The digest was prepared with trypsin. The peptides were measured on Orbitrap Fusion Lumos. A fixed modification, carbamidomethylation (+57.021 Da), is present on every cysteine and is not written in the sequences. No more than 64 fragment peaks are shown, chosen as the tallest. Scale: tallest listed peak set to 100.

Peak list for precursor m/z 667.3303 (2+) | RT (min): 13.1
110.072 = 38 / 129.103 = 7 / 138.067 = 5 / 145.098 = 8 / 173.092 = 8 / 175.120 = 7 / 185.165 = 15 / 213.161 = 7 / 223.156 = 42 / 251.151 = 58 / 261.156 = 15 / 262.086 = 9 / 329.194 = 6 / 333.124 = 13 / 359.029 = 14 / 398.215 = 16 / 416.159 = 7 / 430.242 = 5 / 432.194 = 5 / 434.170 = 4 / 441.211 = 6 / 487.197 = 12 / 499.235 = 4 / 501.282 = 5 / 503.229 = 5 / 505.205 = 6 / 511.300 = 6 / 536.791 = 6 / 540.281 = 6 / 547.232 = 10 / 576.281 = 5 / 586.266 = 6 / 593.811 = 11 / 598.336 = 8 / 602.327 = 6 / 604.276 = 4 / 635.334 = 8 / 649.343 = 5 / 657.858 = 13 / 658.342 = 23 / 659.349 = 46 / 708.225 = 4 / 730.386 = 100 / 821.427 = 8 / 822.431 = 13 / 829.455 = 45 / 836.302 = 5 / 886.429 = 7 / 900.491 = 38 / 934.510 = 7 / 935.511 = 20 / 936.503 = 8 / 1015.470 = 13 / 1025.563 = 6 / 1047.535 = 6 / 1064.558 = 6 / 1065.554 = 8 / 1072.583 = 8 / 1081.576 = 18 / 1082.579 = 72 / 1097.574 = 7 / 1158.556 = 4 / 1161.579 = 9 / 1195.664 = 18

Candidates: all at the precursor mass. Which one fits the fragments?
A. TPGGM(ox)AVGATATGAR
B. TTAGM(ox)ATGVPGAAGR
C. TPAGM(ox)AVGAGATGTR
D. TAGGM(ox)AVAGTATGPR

Best fit: D
b and y ions matched to peaks: 1 for A, 1 for B, 1 for C and 15 for D.

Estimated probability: 0.99
Marked peaks: {"y1": 175.12, "y3": 329.19, "y4": 430.24, "y5": 501.28, "y6": 602.33, "y7": 659.35, "y8": 730.39, "y9": 829.46, "y10": 900.49, "y11": 1047.54, "y13": 1161.58, "b2": 173.09, "b5": 434.17, "b6": 505.21, "b7": 604.28, "y13-CH4SO": 1097.57, "b5-H2O": 416.16, "b6-CH4SO": 441.21, "b6-H2O": 487.20, "b7-CH4SO": 540.28, "b7-H2O": 586.27, "a2": 145.10, "a7": 576.28, "prec-CH4SO++": 635.33, "internal-GGM(ox)": 262.09, "internal-AGGM(ox)": 333.12}
Looks chimeric with: HLGGSQQLLHNK (2+), giving b2 251.15, y2 261.16, y3 398.22, y4 511.30, b8 821.43, b9 934.51, y10 1081.58